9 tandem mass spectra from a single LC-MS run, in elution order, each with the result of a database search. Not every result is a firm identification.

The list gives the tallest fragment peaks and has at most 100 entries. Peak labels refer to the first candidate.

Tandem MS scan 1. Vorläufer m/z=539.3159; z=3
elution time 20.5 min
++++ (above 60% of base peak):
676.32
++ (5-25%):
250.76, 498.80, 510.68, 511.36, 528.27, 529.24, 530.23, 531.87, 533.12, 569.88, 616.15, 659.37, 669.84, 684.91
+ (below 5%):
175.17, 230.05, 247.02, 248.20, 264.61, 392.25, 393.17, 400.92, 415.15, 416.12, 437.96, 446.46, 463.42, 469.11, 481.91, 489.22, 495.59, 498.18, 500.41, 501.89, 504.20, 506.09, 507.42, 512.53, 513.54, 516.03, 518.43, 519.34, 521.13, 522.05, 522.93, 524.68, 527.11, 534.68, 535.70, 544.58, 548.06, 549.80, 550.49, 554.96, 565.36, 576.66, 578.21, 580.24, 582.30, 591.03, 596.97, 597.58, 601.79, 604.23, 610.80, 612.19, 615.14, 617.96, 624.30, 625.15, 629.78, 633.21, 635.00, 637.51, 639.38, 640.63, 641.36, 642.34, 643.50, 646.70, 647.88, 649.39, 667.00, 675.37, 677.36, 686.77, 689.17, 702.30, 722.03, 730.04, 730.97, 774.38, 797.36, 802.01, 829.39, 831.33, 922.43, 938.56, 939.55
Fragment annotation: none made
Potential peptides: no reliable match

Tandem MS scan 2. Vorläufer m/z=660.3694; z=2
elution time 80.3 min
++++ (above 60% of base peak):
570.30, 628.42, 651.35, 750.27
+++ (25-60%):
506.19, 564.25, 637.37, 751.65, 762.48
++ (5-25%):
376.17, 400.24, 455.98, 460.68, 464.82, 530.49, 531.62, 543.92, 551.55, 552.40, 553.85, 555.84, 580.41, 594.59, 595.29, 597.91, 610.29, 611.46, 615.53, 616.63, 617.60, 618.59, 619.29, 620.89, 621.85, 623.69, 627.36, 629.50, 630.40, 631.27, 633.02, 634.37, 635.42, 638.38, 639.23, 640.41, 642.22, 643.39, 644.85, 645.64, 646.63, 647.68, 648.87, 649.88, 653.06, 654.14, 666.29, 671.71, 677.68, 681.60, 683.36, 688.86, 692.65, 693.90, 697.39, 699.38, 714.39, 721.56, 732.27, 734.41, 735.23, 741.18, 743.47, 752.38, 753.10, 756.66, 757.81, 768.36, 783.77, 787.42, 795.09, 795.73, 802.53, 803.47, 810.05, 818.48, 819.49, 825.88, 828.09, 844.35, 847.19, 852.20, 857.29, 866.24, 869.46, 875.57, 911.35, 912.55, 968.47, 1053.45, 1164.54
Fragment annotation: y1 at 376.17, y3 at 570.30, prec-H2O^2+ at 651.35, y4 at 683.36, b6-H2O at 732.27, b6 at 750.27, y5 at 869.46, y7 at 1053.45
Potential peptides:
  (ac)-SHPSWLPPK(tmt) | likely, 70%

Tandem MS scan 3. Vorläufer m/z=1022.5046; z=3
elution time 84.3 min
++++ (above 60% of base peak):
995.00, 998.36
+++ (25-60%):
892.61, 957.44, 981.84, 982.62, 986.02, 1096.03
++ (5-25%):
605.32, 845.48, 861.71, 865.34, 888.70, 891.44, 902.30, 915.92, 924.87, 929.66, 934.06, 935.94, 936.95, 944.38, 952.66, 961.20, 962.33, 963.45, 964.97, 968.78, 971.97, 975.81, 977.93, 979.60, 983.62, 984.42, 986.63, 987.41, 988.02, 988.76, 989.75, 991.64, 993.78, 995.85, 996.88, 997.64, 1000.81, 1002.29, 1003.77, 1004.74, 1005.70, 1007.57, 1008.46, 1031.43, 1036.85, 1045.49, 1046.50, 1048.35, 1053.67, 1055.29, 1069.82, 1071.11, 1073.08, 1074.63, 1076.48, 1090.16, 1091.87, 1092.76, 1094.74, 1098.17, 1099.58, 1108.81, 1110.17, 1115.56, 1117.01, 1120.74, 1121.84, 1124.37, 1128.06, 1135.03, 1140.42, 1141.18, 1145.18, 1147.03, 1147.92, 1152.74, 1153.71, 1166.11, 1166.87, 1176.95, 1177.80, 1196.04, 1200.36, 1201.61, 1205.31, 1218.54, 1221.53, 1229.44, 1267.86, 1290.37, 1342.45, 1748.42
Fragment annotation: none made
Potential peptides: not identified

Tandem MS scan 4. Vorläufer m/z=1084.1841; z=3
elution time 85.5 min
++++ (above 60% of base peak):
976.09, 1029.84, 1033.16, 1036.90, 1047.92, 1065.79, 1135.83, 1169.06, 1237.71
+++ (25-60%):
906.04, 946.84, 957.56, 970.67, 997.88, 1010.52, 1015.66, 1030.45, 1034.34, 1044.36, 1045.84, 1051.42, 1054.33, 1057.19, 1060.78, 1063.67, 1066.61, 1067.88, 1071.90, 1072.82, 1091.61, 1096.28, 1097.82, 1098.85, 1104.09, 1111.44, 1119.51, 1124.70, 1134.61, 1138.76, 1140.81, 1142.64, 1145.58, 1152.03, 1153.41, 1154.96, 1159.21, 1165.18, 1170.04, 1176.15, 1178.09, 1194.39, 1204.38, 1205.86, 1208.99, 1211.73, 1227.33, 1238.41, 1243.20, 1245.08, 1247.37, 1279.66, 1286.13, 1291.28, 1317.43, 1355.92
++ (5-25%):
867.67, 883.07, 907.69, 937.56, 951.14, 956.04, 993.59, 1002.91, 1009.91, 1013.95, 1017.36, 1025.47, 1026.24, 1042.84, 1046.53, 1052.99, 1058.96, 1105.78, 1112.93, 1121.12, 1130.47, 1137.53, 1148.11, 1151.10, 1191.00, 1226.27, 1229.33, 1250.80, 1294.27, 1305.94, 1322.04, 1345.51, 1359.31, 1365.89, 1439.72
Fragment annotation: none made
Potential peptides: unidentified

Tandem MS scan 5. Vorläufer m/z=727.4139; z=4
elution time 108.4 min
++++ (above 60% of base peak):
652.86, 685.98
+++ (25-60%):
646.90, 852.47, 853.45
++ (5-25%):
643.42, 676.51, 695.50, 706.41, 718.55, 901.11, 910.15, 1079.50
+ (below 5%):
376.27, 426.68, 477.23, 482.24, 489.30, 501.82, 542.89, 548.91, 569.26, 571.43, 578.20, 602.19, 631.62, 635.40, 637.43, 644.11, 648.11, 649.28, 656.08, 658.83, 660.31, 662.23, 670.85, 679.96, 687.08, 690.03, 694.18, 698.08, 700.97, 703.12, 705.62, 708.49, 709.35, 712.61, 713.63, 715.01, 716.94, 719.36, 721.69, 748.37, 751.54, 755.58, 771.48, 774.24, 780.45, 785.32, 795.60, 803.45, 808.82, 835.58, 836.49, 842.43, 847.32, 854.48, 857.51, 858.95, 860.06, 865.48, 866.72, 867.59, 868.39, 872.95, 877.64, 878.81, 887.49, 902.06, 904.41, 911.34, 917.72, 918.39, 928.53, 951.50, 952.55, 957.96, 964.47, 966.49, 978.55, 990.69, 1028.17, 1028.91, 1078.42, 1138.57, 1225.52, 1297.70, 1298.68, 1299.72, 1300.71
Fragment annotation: none made
Potential peptides: no confident match

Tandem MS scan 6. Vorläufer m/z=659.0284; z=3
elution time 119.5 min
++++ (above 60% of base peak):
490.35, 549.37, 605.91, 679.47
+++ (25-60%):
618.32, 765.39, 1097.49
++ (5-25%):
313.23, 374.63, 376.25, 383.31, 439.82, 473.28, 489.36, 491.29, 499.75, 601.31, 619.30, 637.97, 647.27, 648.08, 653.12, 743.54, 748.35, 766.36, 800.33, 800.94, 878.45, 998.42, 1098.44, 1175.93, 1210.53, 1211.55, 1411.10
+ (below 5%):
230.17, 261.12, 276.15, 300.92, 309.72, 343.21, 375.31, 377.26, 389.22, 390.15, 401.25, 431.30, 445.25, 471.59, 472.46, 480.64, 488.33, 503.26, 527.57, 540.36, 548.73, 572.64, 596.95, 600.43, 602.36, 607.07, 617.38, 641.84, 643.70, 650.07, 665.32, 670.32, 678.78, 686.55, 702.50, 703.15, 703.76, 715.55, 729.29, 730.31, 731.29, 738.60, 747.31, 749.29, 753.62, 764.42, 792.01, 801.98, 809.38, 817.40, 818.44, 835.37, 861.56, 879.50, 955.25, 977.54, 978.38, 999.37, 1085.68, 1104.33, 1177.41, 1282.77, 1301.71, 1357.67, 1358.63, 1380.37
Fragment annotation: y3^2+ at 309.72, b1 at 343.21, y1 at 376.25, y1 isotope at 377.26, y4^2+ at 383.31, y5^2+ at 439.82, a3 or y2-NH3 at 473.28, y6^2+ at 489.36, y2 at 490.35, y2 isotope at 491.29, b7^2+ at 499.75, b8-H2O^2+ at 540.36, b8^2+ at 549.37, y3-NH3 at 601.31, y3-NH3 isotope at 602.36, b9^2+ at 605.91, y3 at 618.32, y3 isotope at 619.30, prec-H2O^3+ at 653.12, b10-H2O^2+ at 670.32, b10^2+ at 679.47, b5-H2O at 730.31, b11^2+ at 743.54, b5 at 748.35, b5 isotope at 749.29, y4 at 765.39, b12^2+ at 800.33, b6 at 835.37, y5 at 878.45, y5 isotope at 879.50, y6 at 977.54, y6 isotope at 978.38, b7 at 998.42, b7 isotope at 999.37, b8 at 1097.49, b8 isotope at 1098.44, b9 at 1210.53, b9 isotope at 1211.55, b10 at 1357.67, b10 isotope at 1358.63
Potential peptides:
  (tmt)-LTGSC(cam)SYVLFQNK(tmt) | near certain, 99%
Precursor mass error: -0.8 ppm | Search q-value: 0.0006

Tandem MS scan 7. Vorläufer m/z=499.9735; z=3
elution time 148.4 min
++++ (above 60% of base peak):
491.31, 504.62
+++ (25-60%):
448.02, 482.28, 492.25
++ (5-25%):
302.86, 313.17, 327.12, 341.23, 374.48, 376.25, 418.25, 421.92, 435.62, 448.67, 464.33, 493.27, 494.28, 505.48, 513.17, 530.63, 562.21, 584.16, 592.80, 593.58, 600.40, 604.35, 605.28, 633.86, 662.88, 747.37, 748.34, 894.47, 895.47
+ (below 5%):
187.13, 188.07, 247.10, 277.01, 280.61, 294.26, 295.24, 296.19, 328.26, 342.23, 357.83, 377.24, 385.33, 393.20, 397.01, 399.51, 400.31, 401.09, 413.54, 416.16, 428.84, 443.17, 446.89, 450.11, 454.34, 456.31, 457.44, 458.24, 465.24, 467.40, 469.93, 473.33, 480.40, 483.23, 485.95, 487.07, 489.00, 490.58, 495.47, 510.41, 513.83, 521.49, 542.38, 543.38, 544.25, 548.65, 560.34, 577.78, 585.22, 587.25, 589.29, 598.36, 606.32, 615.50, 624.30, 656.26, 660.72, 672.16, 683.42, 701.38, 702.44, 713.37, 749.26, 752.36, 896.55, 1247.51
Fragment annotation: y3^2+ at 302.86, y1 at 376.25, y1 isotope at 377.24, b2 at 400.31, b6^2+ at 448.02, y2 at 491.31, y2 isotope at 492.25, prec-H2O^3+ at 494.28, b7^2+ at 504.62, b8^2+ at 562.21, y3 at 604.35, b5 at 747.37, b6 at 894.47
Potential peptides:
  (tmt)-AVALYFIDK(tmt) | very likely, 90%
Precursor mass error: -1.5 ppm

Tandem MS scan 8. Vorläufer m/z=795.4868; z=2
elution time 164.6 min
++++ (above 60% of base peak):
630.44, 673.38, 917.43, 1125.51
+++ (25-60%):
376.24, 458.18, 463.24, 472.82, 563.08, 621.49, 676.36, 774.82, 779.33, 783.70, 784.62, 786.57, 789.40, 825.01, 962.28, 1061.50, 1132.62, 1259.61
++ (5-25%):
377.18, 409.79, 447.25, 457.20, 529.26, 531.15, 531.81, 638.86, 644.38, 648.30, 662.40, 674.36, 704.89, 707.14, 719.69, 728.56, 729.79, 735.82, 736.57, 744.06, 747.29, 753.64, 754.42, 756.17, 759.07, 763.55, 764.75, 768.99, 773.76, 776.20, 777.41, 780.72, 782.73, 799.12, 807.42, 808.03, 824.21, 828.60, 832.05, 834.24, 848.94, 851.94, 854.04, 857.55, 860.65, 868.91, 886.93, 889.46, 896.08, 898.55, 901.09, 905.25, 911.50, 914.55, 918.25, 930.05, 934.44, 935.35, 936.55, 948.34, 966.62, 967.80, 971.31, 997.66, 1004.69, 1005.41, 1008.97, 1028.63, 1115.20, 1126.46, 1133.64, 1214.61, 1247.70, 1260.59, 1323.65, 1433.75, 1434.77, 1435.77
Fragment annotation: none made
Potential peptides: no peptide assigned

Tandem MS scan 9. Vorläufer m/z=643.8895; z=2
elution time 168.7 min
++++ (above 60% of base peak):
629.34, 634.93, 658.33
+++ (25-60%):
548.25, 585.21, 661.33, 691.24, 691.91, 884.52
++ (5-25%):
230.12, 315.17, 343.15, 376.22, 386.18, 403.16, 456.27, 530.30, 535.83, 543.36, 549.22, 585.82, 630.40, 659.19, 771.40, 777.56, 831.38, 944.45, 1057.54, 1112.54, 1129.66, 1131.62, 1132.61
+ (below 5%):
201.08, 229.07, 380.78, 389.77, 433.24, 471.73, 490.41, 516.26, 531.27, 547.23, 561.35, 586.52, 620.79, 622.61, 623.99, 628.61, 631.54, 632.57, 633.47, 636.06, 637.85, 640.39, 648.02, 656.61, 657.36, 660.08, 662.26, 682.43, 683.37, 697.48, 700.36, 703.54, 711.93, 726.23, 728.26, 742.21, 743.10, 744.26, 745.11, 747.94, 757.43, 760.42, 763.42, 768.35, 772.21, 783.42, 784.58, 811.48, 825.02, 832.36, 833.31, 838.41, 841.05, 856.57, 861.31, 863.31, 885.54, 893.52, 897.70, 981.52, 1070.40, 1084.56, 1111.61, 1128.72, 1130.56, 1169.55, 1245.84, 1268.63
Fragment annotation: b1 at 343.15, y3-NH3 at 386.18, y3 at 403.16, b2 at 456.27, y4 at 516.26, b3 at 543.36, y5 at 629.34, prec-H2O^2+ at 634.93, b4 at 658.33, b4 isotope at 659.19, y6 at 744.26, b5 at 771.40, b5 isotope at 772.21, y7 at 831.38, y7 isotope at 832.36, a6 at 856.57, b6 at 884.52, b6 isotope at 885.54, y8 at 944.45, a8 at 1084.56, b8 at 1112.54
Potential peptides:
  (tmt)-LLSDLLPMR | near certain, 99%
Precursor mass error: +1.1 ppm | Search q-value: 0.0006

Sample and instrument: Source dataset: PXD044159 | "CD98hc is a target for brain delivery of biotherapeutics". This one is from Homo sapiens. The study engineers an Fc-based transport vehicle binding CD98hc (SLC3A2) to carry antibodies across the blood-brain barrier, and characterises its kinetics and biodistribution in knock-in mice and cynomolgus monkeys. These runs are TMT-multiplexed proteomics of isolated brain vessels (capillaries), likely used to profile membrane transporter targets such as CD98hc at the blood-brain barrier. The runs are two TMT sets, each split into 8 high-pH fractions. Protein cleavage by trypsin. Measured on Orbitrap Fusion (CID). The fragment scans are low resolution (about ±0.5 m/z).